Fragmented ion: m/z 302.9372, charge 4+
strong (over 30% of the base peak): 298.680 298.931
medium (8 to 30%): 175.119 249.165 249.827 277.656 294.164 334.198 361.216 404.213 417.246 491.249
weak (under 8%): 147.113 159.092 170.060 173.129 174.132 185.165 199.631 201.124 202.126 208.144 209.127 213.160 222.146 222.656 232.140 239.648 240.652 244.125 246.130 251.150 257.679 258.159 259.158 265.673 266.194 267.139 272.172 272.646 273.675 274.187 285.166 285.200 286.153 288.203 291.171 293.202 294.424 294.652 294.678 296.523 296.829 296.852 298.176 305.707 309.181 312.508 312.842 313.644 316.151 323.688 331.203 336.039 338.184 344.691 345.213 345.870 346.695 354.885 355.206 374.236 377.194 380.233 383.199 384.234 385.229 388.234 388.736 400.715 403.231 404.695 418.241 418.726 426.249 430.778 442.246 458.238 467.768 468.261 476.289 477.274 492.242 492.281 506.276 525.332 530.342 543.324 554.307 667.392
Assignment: KKWVIHIER
How sure: 95%
Modified residues: none
Calculated monoisotopic mass: 1207.7190 Da
Intensity explained: 43%
Bonds covered: 4 of 8
From protein: Ribosomal protein RPL26 (RPL26, A0A125YI80)
Species: Toxoplasma gondii
Peak identities:
ion	m/z
W immonium	159.09
y1	175.12
y3++	209.13
y4++	277.66
y2-H2O	286.15
parent-NH3++++	298.68
parent-NH3++++ isotope	298.93
y5++	334.20
b6-NH3++	388.23
y3	417.25
b3-NH3	426.25
y7-H2O++	467.77
y7-NH3++	468.26
y4	554.31
y5	667.39

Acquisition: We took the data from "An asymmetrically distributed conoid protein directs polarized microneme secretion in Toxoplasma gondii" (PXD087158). This sample is of Toxoplasma gondii ME49 origin. Proximity-labelling proteomics in Toxoplasma gondii to map protein neighbourhoods of the inner conoid. CF5-TurboID samples were compared with cytosolic TurboID controls, and N- and C-terminal ICAT TurboID fusions were compared with matching controls, with two to three biological replicates each. Biotinylated proteins enriched on streptavidin magnetic beads, separated by SDS-PAGE, in-gel reduced, alkylated and trypsin-digested; peptides analysed by LC-MS/MS on Orbitrap Astral and Orbitrap Eclipse. Conditions of this sample: extract: streptavidin enrichment of biotinylated proteins, in-gel tryptic digest. The digesting enzyme was trypsin.